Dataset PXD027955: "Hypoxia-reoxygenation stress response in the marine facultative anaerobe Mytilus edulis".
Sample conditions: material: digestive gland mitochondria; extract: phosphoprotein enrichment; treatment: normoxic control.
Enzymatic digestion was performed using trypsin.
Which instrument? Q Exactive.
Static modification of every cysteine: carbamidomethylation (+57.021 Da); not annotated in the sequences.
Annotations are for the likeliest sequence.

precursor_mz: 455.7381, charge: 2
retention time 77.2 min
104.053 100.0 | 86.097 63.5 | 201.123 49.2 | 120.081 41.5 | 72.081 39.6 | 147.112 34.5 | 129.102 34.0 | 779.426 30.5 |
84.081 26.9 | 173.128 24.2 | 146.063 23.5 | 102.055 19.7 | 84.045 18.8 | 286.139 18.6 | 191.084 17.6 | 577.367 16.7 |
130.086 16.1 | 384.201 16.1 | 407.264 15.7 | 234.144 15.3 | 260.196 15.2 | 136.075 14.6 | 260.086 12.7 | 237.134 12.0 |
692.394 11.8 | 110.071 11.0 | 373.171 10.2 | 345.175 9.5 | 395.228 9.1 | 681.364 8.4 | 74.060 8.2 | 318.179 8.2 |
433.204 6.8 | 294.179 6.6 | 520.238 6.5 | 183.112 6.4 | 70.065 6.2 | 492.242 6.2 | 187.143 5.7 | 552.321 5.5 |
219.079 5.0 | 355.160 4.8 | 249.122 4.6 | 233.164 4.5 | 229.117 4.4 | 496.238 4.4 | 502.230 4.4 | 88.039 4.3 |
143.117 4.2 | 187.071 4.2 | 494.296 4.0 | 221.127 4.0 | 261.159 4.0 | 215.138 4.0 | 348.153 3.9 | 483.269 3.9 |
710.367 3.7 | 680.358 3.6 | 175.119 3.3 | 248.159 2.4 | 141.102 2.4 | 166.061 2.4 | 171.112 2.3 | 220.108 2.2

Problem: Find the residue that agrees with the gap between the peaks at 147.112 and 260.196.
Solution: A difference of 113.084 is observed; it matches leucine or isoleucine (L/I), residue mass 113.084.

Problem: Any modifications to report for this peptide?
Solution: None.

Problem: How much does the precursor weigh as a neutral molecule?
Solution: 909.462 Da, calculated as (m/z − 1.00728) × 2.

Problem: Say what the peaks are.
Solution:
147.112,y1+
260.196,y2+
407.264,y3+
577.367,y5+
692.394,y6+
779.426,y7+
219.079,b2+
129.102,y1-H2O+
130.086,y1-NH3+
191.084,a2+
143.117,internal-GL-CO
171.112,internal-GL
233.164,internal-LF-CO
260.086,internal-SDG
261.159,internal-LF
286.139,internal-DGL
318.179,internal-GLF
373.171,internal-SDGL
433.204,internal-DGLF
84.081,imm K-NH3
86.097,imm L/I
88.039,imm D
104.053,imm M
120.081,imm F

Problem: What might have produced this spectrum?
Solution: MSDGLFLK
Probability correct: 0.99
Another precursor seems to contribute: VHFVAEGEVTFK/3 at m/z 454.91, with b2+ 237.134, y2+ 294.179, b3+ 384.201, y3+ 395.228, b4+ 483.269, y4+ 494.296, y6+ 680.358